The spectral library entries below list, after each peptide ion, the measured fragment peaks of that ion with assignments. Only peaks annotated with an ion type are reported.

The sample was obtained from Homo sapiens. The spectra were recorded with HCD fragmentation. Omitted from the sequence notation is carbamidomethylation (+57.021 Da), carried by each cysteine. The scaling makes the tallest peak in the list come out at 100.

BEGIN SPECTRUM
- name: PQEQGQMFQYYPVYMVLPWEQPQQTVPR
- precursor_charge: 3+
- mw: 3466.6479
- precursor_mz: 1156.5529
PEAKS
x=1596.708 y=8 <b13>, x=1478.778 y=16 <y12>, x=1400.590 y=36 <b11>, x=1383.572 y=7 <b11-NH3>
x=1365.689 y=100 <y11>, x=1268.632 y=8 <y10>, x=1237.526 y=22 <b10>, x=1082.555 y=14 <y9>
x=1074.465 y=11 <b9>, x=953.512 y=21 <y8>, x=946.410 y=10 <b8>, x=825.456 y=48 <y7>
x=739.887 y=11 <y12^2>, x=703.386 y=6 <int(PVYMVL)>, x=683.350 y=33 <y11^2>, x=668.298 y=10 <b6>
x=600.340 y=2 <y5>, x=590.300 y=13 <int(PVYMV)>, x=541.238 y=10 <int(PWEQ)>, x=523.253 y=3 <int(YYPV)>
x=491.231 y=14 <int(PVYM)>, x=483.218 y=5 <b4>, x=472.287 y=6 <y4>, x=413.183 y=10 <int(PWE)>
x=394.176 y=5 <int(VYM)>, x=371.240 y=6 <y3>, x=360.191 y=44 <int(YPV)>, x=355.160 y=3 <b3>
x=295.111 y=9 <int(YM)>, x=284.139 y=16 <int(PW)>, x=276.133 y=2 <int(FQ)>, x=272.171 y=33 <y2>
x=267.117 y=3 <int(YM-CO)>, x=256.143 y=7 <int(PW-CO)>, x=226.118 y=3 <b2>, x=197.128 y=18 <int(PV)>
x=169.133 y=14 <int(PV-CO)>, x=136.075 y=28 <Y immonium>
END SPECTRUM
Chance of being right: 99%

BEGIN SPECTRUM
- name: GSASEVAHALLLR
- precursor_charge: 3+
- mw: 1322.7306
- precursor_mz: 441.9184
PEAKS
x=1021.619 y=5 <y9>, x=892.579 y=19 <y8>, x=793.504 y=67 <y7>, x=722.468 y=71 <y6>
x=590.347 y=53 <y11^2>, x=585.409 y=95 <y5>, x=584.267 y=3 <b7-H2O>, x=581.342 y=15 <y11-H2O^2>
x=554.828 y=100 <y10^2>, x=546.325 y=7 <y10-H2O^2 isotope>, x=545.822 y=7 <y10-H2O^2>, x=514.372 y=42 <y4>
x=511.312 y=26 <y9^2>, x=502.307 y=21 <y9-H2O^2>, x=446.790 y=36 <y8^2>, x=436.249 y=14 <parent-H2O^3 isotope>
x=435.914 y=14 <parent-H2O^3>, x=401.287 y=19 <y3>, x=397.257 y=34 <y7^2>, x=387.187 y=11 <int(ASEV)>
x=361.737 y=63 <y6^2>, x=361.166 y=5 <b8-H2O^2>, x=316.151 y=16 <int(SEV)>, x=308.171 y=5 <int(VAH)>
x=288.203 y=10 <y2>, x=288.119 y=16 <int(ASE)>, x=280.141 y=4 <int(AHA)>, x=271.176 y=5 <y2-NH3>
x=270.109 y=20 <int(ASE-H2O)>, x=229.118 y=3 <int(EV)>, x=217.082 y=33 <int(SE)>, x=209.104 y=15 <int(AH)>
x=201.123 y=7 <int(EV-CO)>, x=199.071 y=4 <int(SE-H2O)>, x=198.088 y=28 <b3-H2O>, x=189.087 y=11 <int(SE-CO)>
x=181.109 y=4 <int(AH-CO)>, x=175.119 y=25 <y1>, x=159.077 y=19 <int(SA)>, x=158.093 y=4 <y1-NH3>
x=145.061 y=37 <b2>, x=141.066 y=7 <int(SA-H2O)>, x=131.082 y=24 <int(SA-CO)>, x=127.050 y=8 <b2-H2O>
x=117.066 y=32 <a2>, x=110.072 y=27 <H immonium>
END SPECTRUM
Chance of being right: 99%